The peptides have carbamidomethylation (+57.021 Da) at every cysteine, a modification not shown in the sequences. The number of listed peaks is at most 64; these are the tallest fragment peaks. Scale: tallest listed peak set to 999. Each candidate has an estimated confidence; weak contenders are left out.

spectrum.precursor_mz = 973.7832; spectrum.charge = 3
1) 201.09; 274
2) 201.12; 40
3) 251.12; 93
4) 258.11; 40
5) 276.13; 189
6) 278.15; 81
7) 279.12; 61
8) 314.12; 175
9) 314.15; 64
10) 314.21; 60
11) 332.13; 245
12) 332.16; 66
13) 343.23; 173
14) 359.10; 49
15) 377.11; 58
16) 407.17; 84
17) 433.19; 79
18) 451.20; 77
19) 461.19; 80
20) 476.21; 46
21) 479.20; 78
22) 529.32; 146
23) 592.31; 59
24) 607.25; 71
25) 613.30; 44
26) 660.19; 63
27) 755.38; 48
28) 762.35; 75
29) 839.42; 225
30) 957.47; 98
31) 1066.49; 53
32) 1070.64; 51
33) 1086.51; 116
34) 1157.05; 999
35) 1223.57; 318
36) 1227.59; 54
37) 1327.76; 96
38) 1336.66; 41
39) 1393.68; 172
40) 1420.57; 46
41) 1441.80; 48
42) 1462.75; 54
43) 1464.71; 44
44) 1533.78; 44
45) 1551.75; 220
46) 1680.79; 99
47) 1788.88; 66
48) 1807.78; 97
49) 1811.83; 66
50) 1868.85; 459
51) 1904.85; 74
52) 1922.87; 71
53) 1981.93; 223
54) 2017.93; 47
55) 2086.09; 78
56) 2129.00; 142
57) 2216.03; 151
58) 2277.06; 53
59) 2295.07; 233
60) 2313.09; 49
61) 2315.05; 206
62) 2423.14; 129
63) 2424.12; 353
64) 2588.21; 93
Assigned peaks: b2 at 201.09; int(SI) at 201.12; int(MF-CO) at 251.12; int(FQ) at 276.13; y2 at 278.15; int(MF) at 279.12; b3-H2O at 314.12; int(PSF-H2O) at 314.15; b3 at 332.13; int(PSF) at 332.16; int(MFQ) at 407.17; a4 at 451.20; b4-H2O at 461.19; b4 at 479.20; y5 at 592.31; b5 at 607.25; y6 at 755.38; y8 at 957.47; y9 at 1086.51; y21++ at 1157.05; y10 at 1223.57; y11 at 1336.66; y12 at 1393.68; y13 at 1464.71; y14 at 1551.75; y15 at 1680.79; y16 at 1811.83; y17 at 1868.85; y18 at 1981.93; y19 at 2129.00; y20 at 2216.03; y21-H2O at 2295.07; y21 at 2313.09; y22-H2O at 2423.14; y22-NH3 at 2424.12; y23 at 2588.21
Call: EAMFQPSFLGMESAGIHETTYNSIMK (0.99)
Theoretical neutral mass: 2918.3289 Da
Precursor error: -0.4 ppm
Bond coverage: 20 of 25
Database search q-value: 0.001
Observed mass: 2918.328 Da
Specificity: one end was not made by the enzyme
Order not fixed by the main ion series: E1-A2, N22-I24, M25-K26

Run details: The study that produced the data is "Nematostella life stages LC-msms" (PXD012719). The sample is from Nematostella vectensis. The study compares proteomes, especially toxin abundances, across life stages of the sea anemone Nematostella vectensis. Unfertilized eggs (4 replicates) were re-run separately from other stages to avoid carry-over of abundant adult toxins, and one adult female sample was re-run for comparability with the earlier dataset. Digest: trypsin. Measured on Q Exactive. Processing: isotope clusters collapsed and converted to charge 1; other peaks left as measured.